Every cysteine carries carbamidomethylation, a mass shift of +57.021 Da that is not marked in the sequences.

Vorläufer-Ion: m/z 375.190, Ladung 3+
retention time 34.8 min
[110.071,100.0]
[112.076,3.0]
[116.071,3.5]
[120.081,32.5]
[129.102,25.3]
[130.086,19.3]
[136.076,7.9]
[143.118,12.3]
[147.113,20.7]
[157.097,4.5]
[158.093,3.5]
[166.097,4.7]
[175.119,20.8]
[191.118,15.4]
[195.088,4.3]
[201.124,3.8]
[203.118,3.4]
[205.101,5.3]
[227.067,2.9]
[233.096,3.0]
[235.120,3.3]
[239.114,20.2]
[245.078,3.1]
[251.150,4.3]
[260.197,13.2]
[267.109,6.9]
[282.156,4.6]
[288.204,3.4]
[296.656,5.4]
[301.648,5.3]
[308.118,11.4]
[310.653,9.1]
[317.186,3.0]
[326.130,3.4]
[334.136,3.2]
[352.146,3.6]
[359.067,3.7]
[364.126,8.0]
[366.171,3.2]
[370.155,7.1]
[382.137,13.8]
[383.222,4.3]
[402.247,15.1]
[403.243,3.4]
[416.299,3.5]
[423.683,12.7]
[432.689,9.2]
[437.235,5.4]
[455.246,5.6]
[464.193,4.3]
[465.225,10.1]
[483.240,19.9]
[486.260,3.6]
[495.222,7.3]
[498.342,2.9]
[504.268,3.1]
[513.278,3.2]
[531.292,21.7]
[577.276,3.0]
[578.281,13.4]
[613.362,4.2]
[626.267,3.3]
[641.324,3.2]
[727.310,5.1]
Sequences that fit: {"HTMLHEDLK": "secure, 99%"}
Modifications: none
Elemental formula: C48H78N14O15S
Share of listed intensity explained: 58%
Protein match: Citrate synthase 1 (gltA2, P9WPD5)
Position in protein: 113-121
Species: Mycobacterium tuberculosis
Fragment assignments: 110.071 -> H immonium, 129.102 -> y1-H2O+, 130.086 -> y1-NH3+, 147.113 -> y1+, 205.101 -> internal TM-CO, 227.067 -> internal ED-H2O, 233.096 -> internal TM, 239.114 -> b2+, 245.078 -> internal ED, 251.150 -> internal LH, 260.197 -> y2+, 267.109 -> internal HE, 301.648 -> b5-H2O++, 310.653 -> b5++, 352.146 -> b3-H2O+, 364.126 -> internal HED-H2O, 366.171 -> b6-H2O++, 370.155 -> b3+, 382.137 -> internal HED, 423.683 -> b7-H2O++, 432.689 -> b7++, 455.246 -> a4+, 465.225 -> b4-H2O+, 483.240 -> b4+, 486.260 -> y4-H2O+, 495.222 -> internal LHED, 504.268 -> y4+, 641.324 -> y5+

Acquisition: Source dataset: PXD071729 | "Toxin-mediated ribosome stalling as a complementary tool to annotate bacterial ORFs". The sample derives from Mycobacterium tuberculosis H37Rv. For digestion, trypsin was used. Acquisition was done on Orbitrap Eclipse.